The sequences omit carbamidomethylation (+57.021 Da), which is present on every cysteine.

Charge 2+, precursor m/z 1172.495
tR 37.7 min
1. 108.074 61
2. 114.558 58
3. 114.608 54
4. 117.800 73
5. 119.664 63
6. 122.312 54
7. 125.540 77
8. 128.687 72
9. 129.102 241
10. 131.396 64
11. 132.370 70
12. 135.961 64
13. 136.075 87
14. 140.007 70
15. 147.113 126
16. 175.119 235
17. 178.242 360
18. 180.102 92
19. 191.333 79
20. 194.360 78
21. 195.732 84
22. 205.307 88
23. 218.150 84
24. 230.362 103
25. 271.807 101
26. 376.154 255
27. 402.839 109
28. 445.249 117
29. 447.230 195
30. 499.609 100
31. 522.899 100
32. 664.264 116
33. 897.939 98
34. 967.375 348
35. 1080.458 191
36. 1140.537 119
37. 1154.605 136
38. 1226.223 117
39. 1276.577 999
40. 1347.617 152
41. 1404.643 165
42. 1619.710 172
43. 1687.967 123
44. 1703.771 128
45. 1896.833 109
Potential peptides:
1. IM(ox)DMAM(ox)TNGAPVICMNDSGGAR [tentative, 60%]
2. IM(ox)DM(ox)AMTNGAPVICMNDSGGAR [speculative, 25%]
3. none of these [speculative, 15%]
Measured neutral mass: 2342.975 Da
Explained peaks, assuming the first: [(175.119, "y1"), (447.230, "y5"), (967.375, "y9"), (1080.458, "y10"), (1276.577, "y12"), (1347.617, "y13"), (1404.643, "y14"), (1619.710, "y16"), (376.154, "b3")]

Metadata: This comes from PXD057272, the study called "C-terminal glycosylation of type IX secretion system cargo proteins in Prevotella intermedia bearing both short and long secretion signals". Species sampled: Prevotella intermedia ATCC 25611 = DSM 20706. Protease: trypsin. Recorded on Orbitrap Fusion Lumos.